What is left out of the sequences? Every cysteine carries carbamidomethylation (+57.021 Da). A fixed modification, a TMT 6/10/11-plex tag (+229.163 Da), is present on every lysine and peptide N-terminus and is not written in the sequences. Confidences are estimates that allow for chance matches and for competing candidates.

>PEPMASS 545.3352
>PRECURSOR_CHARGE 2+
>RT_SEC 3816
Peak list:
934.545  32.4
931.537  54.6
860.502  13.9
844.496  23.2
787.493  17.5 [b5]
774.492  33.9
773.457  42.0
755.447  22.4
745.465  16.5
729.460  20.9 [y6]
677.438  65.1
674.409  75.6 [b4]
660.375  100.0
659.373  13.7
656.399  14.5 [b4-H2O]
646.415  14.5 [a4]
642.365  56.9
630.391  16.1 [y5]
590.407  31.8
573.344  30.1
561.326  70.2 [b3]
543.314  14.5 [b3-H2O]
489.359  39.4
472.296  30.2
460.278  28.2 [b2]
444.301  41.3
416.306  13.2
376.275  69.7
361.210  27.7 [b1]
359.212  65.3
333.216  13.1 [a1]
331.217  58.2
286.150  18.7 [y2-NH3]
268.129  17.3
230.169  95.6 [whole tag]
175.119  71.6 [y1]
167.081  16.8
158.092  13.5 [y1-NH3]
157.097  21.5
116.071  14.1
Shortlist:
1. MVTLLQR | secure
Molecular formula: C45[13C]4H89N12[15N]O12S; Calculated monoisotopic mass: 1088.6579 Da; Intensity explained: 36%; Bonds covered: 6 of 6; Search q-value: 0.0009; Source protein: Armadillo segment polarity protein (arm, P18824); Species: Drosophila melanogaster; Observed mass: 1088.656 Da; Stretches of unproven order: none

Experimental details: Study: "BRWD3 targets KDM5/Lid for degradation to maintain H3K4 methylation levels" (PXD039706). Species of origin: Drosophila melanogaster. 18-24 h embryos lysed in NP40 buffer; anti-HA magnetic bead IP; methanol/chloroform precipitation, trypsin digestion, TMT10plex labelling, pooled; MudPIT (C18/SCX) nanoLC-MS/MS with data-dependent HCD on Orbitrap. Protein cleavage by trypsin. MS2 spectra: HCD, acquired on Orbitrap Fusion.